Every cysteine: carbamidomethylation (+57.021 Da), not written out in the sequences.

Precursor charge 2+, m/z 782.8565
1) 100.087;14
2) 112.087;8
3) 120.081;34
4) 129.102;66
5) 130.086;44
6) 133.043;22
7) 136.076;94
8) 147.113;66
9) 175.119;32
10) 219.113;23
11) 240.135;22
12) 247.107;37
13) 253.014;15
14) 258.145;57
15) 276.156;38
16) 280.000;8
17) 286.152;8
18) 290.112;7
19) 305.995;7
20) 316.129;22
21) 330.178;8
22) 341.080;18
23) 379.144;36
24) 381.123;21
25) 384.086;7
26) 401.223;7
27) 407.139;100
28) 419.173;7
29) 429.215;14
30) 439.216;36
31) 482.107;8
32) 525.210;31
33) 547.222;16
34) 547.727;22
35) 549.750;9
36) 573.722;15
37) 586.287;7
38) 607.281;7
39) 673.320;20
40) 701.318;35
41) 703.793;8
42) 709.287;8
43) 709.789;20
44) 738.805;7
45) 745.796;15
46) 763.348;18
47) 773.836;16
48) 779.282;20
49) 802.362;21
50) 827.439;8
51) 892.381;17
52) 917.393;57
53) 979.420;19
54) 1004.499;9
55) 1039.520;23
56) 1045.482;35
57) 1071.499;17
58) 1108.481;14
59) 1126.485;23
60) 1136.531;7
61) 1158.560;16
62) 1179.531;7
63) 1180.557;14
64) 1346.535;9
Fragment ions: 147.113 = y1 | 276.156 = y2 | 439.216 = y3 | 586.287 = y4 | 673.320 = y5 | 802.362 = y6 | 917.393 = y7 | 1045.482 = y8 | 1158.560 = y9 | 247.107 = b2 | 407.139 = b3 | 763.348 = b6 | 892.381 = b7 | 979.420 = b8 | 1126.485 = b9 | 129.102 = y1-H2O | 130.086 = y1-NH3 | 258.145 = y2-H2O | 1108.481 = b9-H2O | 219.113 = a2 | 379.144 = a3 | 773.836 = prec-H2O++ | 120.081 = imm F | 133.043 = imm C(cam) | 136.076 = imm Y
Hits:
1) [Delta:H(2)C(2)]-YGCLKDESFYEK - possible
Measured neutral mass: 1563.698 Da

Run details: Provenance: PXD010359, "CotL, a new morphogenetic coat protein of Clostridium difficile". This sample is of Clostridioides difficile 630 origin. Recorded for this sample: strain: 630; material: spores; extract: total spore proteins, urea 8 M. Proteolysis was carried out with trypsin. Instrument: Q Exactive HF, HCD.